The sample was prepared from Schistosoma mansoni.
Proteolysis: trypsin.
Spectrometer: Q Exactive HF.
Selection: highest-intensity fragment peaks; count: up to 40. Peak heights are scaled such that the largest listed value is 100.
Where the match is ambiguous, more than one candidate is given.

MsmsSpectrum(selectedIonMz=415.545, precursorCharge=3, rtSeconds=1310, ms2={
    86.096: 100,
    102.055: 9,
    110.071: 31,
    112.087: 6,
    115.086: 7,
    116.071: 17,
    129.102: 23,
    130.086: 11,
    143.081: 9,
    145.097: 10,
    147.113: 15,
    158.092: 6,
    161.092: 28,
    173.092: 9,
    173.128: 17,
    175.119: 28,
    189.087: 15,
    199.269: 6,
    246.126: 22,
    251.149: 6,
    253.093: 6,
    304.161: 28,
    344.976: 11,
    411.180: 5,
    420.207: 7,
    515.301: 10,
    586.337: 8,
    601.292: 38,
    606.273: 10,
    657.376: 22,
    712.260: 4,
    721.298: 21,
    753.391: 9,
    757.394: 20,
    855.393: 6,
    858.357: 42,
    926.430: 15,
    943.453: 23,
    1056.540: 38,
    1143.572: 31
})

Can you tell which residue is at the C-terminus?
That is arginine (R).

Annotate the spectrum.
y(1) = 175.119 | y(2) = 304.161 | y(5) = 601.292 | y(6) = 757.394 | y(8) = 943.453 | y(9) = 1056.540 | y(10) = 1143.572 | b(2) = 189.087 | y(1)-NH3 = 158.092 | y(7)-NH3 = 855.393 | y(8)-NH3 = 926.430 | a(2) = 161.092 | imm L/I = 86.096 | imm E = 102.055 | imm R-NH3 = 112.087

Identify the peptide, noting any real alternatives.
TSLADRPAEER, high
Probably mixed in: IC[Carbamidomethyl]LHDGESGEK (3+, m/z 415.52): y(1) = 147.113 | y(4) = 420.207 | y(6) = 606.273 | y(7) = 721.298 | y(8) = 858.357